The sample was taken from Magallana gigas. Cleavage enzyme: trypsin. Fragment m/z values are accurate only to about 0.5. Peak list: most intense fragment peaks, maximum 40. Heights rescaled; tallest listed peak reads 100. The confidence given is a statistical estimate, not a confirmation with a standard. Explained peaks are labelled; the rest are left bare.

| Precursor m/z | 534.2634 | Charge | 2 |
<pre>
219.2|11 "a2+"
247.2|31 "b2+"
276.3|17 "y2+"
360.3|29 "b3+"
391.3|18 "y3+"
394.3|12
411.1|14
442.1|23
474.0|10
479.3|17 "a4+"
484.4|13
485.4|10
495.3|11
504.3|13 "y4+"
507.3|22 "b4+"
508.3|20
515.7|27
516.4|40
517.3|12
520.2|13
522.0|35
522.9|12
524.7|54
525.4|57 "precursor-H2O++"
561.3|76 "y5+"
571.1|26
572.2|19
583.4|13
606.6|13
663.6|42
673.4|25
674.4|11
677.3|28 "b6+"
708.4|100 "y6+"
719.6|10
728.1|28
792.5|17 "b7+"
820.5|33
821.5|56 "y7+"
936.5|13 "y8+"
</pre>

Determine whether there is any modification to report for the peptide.
No reportable modification.

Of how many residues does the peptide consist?
9 amino acid residues.

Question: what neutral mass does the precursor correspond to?
1066.512 Da, i.e. (m/z − 1.00728) × 2.

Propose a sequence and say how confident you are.
MDIFGLDTR, 99%

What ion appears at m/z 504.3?
The signal at m/z 504.3 is annotated y4+: the last 4 residues (LDTR), charge 1+.